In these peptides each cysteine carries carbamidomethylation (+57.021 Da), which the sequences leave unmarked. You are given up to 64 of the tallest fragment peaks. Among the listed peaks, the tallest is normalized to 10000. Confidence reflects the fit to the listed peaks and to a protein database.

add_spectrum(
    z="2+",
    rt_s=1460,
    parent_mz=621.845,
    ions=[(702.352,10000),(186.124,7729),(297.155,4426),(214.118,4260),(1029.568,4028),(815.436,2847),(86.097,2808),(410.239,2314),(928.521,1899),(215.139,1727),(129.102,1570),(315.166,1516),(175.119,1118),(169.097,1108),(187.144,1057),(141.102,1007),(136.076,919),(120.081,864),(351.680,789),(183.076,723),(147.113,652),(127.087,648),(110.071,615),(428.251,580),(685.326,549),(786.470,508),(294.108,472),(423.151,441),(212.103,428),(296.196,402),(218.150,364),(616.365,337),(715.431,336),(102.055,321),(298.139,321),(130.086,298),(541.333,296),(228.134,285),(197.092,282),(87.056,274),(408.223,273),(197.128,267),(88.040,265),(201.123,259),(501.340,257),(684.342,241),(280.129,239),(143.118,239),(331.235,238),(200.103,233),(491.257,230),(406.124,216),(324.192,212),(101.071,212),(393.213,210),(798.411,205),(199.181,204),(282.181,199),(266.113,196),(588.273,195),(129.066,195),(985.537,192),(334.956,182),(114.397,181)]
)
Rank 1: NVTLLPNTSGAR
Certainty: secure, 99%
Other contenders: none
Mods: none | Chemical formula: C52H91N17O18 | Monoisotopic mass: 1241.6728 Da | Cleavages seen: 6 of 11 | Species: Roseburia intestinalis | Observed mass: 1241.675 Da | Stretches of unproven order: N1-V2, P6-N7, T8-A11
What each peak is: 702.35 y7; 186.12 a2; 297.16 b3-H2O; 214.12 b2; 1029.57 y10; 815.44 y8; 86.10 immonium L/I; 410.24 b4-H2O; 928.52 y9; 215.14 int. TL; 315.17 b3; 175.12 y1; 187.14 int. TL-CO; 351.68 y7^2+; 428.25 b4; 685.33 y7-NH3; 212.10 int. PN; 298.14 b3-NH3; 541.33 b5; 197.09 b2-NH3; 87.06 a1; 408.22 y8^2+; 197.13 int. TL-H2O; 201.12 int. VT; 684.34 y7-H2O; 491.26 y5; 101.07 int. GA-CO; 798.41 y8-NH3; 588.27 y6-NH3; 129.07 int. GA

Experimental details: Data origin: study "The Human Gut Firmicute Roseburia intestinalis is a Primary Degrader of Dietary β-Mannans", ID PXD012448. Species: Roseburia intestinalis L1-82. Recorded for this sample: strain: L1-82; genome: PRJNA30005; medium: YCFA with 0.5% glucose; time: mid-exponential phase. For digestion, trypsin was used. The peptide ions were fragmented by HCD; the mass spectrometer was Q Exactive.